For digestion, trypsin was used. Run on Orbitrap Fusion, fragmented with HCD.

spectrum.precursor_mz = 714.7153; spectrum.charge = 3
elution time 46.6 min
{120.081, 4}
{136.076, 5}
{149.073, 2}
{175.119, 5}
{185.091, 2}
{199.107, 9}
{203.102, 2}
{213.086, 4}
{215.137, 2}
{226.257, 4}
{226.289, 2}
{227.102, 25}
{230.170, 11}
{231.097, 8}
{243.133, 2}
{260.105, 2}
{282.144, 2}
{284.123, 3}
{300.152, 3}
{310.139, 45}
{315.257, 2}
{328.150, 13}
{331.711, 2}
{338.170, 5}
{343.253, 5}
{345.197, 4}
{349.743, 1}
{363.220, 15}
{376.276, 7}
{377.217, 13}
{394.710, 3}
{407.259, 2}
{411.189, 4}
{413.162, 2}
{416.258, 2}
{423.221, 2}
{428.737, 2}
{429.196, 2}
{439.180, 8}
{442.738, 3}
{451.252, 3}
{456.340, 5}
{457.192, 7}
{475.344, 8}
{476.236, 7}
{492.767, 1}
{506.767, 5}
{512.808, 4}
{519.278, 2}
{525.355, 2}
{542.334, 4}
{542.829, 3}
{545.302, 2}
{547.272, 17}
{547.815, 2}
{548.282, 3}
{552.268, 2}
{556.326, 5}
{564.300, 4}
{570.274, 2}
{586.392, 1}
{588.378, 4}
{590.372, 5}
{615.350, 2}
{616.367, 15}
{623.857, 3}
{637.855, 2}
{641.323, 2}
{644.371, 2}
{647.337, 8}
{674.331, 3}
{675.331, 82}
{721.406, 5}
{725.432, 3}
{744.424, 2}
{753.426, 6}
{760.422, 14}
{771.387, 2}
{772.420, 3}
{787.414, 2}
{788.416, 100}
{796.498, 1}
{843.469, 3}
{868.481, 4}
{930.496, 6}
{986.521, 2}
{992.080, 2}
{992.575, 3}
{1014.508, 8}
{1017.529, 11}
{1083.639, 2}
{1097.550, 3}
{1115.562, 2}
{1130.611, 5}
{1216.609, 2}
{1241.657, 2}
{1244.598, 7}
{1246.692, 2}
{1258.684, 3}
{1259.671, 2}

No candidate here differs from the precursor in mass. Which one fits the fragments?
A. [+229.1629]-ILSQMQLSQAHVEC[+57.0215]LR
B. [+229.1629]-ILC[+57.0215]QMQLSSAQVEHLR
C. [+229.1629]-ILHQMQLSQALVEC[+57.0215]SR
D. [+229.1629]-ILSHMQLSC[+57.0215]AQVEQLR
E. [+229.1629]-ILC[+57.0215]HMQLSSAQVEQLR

E fits best. Ion types: b and y; matched: 4 for A, 5 for B, 3 for C, 8 for D and 17 for E.

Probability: 0.99
What each peak is: y1 at 175.119; y3 at 416.258; y4 at 545.302; y5 at 644.371; y6 at 772.420; y7 at 843.469; y8 at 930.496; y9 at 1017.529; y10 at 1130.611; y11 at 1258.684; b1 at 343.253; b2 at 456.340; b3 at 616.367; b4 at 753.426; b4^2 at 377.217; b5^2 at 442.738; b6^2 at 506.767; y11-NH3 at 1241.657; a1 at 315.257; a3 at 588.378; a4 at 725.432; whole tag at 230.170